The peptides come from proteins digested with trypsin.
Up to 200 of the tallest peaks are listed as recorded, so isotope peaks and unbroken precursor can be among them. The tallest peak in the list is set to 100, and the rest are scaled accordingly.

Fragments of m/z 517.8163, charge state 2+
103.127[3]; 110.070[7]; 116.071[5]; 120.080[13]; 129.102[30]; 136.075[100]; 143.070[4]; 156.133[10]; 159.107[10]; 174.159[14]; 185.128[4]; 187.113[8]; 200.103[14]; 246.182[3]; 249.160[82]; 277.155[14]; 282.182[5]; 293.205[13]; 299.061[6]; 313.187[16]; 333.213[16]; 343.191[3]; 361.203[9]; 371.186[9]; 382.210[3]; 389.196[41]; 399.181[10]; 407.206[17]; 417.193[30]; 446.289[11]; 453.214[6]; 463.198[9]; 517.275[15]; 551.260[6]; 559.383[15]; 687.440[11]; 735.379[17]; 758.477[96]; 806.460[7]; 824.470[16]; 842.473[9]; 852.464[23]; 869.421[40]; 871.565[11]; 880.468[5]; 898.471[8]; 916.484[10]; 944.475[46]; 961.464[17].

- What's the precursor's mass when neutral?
  In daltons, 1033.618, from (m/z − 1.00728) × 2.

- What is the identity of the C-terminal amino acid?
  K = lysine.

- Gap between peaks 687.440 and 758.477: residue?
  Spacing 71.037 -> alanine (A), residue mass 71.037.

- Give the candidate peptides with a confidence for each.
  YIAQLLSVK [confident]

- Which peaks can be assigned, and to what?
  129.102 y1-H2O, 136.075 imm Y, 185.128 int IA, 200.103 int AQ, 246.182 y2, 249.160 a2, 277.155 b2, 313.187 int IAQ, 333.213 y3, 559.383 y5, 687.440 y6, 758.477 y7, 871.565 y8